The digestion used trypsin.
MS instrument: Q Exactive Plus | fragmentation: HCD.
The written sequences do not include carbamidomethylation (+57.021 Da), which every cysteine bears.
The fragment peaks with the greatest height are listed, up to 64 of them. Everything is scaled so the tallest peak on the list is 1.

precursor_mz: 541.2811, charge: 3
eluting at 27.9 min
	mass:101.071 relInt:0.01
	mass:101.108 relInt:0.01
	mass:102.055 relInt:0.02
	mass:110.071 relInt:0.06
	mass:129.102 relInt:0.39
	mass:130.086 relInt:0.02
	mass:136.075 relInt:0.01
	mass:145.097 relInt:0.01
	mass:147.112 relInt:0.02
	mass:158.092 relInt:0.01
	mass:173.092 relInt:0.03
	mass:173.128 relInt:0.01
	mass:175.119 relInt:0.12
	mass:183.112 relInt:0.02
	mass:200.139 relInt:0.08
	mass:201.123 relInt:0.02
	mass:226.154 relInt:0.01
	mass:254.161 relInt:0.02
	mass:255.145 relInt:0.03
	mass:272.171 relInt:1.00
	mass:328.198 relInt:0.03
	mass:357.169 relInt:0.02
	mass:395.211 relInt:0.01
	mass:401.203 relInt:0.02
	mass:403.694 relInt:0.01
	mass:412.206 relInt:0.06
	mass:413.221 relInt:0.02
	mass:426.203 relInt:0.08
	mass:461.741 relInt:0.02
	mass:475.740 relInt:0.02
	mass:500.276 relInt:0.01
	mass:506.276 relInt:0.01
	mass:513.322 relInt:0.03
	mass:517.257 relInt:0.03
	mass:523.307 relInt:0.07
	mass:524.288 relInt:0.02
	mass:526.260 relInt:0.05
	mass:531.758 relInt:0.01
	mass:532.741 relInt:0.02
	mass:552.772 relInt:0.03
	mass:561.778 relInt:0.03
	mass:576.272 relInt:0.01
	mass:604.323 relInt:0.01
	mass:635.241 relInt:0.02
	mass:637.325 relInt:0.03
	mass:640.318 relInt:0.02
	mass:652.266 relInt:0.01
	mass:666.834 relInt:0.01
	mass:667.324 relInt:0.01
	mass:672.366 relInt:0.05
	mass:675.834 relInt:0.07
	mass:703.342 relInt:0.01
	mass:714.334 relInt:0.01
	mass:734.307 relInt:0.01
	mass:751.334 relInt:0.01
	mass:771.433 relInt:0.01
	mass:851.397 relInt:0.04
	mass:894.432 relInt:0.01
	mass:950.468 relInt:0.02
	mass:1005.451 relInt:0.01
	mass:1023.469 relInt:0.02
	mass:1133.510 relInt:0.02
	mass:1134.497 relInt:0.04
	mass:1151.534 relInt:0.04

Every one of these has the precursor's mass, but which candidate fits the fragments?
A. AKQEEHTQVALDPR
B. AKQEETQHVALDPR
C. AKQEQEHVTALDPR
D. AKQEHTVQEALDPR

Candidate C: AKQEQEHVTALDPR. Matched ions (b and y): 8 for A, 8 for B, 15 for C and 9 for D.

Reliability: 99%
What each peak is: 175.119 y1, 272.171 y2, 500.276 y4, 672.366 y6, 771.433 y7, 200.139 b2, 328.198 b3, 714.334 b6, 851.397 b7, 426.203 b7²⁺, 950.468 b8, 475.740 b8²⁺, 526.260 b9²⁺, 561.778 b10²⁺, 675.834 b12²⁺, 158.092 y1-NH3, 254.161 y2-H2O, 255.145 y2-NH3, 703.342 y12-NH3²⁺, 183.112 b2-NH3, 517.257 b9-H2O²⁺, 552.772 b10-H2O²⁺, 666.834 b12-H2O²⁺, 667.324 b12-NH3²⁺, 145.097 internal-TA-CO, 173.092 internal-TA, 173.128 internal-VT-CO, 201.123 internal-VT, 401.203 internal-TALD, 101.071 imm. Q, 101.108 imm. K, 102.055 imm. E, 110.071 imm. H